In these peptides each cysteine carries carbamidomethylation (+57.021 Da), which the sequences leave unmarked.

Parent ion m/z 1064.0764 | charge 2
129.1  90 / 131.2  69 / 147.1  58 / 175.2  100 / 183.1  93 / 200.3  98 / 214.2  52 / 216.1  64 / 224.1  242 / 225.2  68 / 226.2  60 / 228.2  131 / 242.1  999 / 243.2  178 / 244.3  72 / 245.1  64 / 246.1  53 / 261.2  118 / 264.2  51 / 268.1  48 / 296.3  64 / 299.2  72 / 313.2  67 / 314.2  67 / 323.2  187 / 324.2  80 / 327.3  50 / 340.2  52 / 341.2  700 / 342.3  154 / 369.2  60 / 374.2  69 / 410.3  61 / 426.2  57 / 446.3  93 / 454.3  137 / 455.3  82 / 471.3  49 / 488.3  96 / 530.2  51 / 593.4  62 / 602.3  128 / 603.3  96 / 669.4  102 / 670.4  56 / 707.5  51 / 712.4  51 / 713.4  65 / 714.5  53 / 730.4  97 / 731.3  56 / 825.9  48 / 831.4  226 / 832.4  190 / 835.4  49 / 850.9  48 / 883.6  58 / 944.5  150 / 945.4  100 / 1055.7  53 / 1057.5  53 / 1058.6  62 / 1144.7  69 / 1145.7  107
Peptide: (+42.01)-AQVINTNSLSLLTQNNLNK, confident, 99%
Elemental formula: C90H155N27O32
Theoretical neutral mass: 2126.1331 Da
Error: +2.4 ppm
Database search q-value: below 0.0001
Measured neutral mass: 2126.138 Da
Stretches of unproven order: A1-Q2, N5-T6, N7-L9
Matched peaks: 129.1 [y(1)-H2O], 147.1 [y(1)], 214.2 [a(2)], 224.1 [b(2)-H2O], 242.1 [b(2)], 261.2 [y(2)], 313.2 [a(3)], 323.2 [b(3)-H2O], 341.2 [b(3)], 374.2 [y(3)], 426.2 [a(4)], 454.3 [b(4)], 471.3 [y(4)-NH3], 488.3 [y(4)], 602.3 [y(5)], 669.4 [b(6)], 670.4 [b(6) isotope], 712.4 [y(6)-H2O], 713.4 [y(6)-NH3], 730.4 [y(6)], 731.3 [y(6) isotope], 831.4 [y(7)], 944.5 [y(8)], 945.4 [y(8) isotope], 1057.5 [y(9)], 1144.7 [y(10)]

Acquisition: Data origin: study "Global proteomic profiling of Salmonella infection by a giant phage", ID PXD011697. Sampled organism(s): Salmonella phage SPN3US. The sample: material: cells; medium: M9CA medium with glucose. Digestion of the proteins employed trypsin. Acquired on Orbitrap Fusion Lumos. Fragment tolerance: 0.5 m/z.